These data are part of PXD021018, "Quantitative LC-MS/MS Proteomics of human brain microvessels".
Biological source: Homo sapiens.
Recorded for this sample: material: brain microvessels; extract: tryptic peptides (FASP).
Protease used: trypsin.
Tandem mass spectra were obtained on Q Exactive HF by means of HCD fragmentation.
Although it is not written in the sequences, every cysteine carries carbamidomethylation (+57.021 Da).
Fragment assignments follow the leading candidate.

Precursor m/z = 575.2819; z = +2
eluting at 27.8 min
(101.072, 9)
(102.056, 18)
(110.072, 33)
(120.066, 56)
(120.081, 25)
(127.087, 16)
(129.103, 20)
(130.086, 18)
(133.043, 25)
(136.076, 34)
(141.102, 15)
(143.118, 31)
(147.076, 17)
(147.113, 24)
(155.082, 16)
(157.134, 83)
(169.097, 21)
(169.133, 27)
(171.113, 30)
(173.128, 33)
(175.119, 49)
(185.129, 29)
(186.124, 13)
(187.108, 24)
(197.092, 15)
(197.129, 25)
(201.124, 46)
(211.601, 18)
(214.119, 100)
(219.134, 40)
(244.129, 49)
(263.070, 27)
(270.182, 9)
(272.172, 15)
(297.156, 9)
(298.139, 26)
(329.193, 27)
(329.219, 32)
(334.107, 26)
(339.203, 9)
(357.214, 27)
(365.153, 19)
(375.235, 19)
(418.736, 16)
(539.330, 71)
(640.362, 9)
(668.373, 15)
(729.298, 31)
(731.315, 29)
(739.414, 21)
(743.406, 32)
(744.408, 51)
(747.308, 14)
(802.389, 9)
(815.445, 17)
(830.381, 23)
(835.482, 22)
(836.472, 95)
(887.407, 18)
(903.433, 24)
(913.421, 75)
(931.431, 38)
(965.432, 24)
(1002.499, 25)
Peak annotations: y1+ +T = 120.066; y2+ +V = 219.134; y8+ = 965.432; b2+ +AL = 185.129; b6+ = 731.315; b7+ +V = 830.381; b8+ +T = 931.431; y1-H2O+ = 102.056; y2-H2O+ = 201.124; b8-H2O+ = 913.421; a2+ = 157.134; a7+ = 802.389; a8+ = 903.433; C(cam) immonium = 133.043
Suggested sequence: ALCDRDVTVT
Certainty: high
Modified residues: only the fixed ones | Formula: C46H80N14O18S | Calculated mass: 1148.5496 Da | Precursor mass error: -0.3 ppm | Bonds covered: 5 of 9 | From protein: Collagen alpha-2(VI) chain (COL6A2, P12110) | Position in protein: 746-755 | Observed mass: 1148.549 Da | Order not fixed by the main ion series: A1-L2, C3-D6